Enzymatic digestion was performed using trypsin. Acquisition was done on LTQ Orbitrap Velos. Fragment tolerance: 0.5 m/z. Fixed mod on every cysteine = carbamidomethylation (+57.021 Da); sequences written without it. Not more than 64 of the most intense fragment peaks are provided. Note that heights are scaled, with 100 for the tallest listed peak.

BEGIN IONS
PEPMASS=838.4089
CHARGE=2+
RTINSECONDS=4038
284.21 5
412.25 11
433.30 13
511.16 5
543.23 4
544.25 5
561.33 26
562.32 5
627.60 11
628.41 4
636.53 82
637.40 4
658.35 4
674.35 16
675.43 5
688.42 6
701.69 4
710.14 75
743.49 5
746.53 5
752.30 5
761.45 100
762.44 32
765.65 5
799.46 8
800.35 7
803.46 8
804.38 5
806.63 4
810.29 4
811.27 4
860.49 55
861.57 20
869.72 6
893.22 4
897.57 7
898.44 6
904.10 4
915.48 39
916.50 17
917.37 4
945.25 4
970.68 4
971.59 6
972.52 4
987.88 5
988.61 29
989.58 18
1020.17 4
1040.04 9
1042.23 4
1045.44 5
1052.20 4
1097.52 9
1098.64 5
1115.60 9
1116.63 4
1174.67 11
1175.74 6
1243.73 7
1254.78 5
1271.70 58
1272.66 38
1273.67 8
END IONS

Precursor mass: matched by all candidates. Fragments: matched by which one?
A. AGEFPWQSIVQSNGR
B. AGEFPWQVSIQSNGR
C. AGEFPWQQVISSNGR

B; AGEFPWQVSIQSNGR.

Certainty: 0.99
What each peak is: {"y4": 433.30, "y5-H2O": 543.23, "y5-NH3": 544.25, "y5": 561.33, "y5 M+1": 562.32, "y11-H2O²⁺": 627.60, "y11²⁺": 636.53, "y6": 674.35, "y6 M+1": 675.43, "b6": 688.42, "y12²⁺": 710.14, "y7-H2O": 743.49, "y7": 761.45, "y7 M+1": 762.44, "b7-NH3": 799.46, "y8": 860.49, "y8 M+1": 861.57, "b8-H2O": 897.57, "b8": 915.48, "b8 M+1": 916.50, "y9-NH3": 971.59, "y9-NH3 M+1": 972.52, "y9": 988.61, "y9 M+1": 989.58, "b10-H2O": 1097.52, "b10": 1115.60, "b10 M+1": 1116.63, "y10": 1174.67, "y10 M+1": 1175.74, "b11": 1243.73, "y11": 1271.70, "y11 M+1": 1272.66}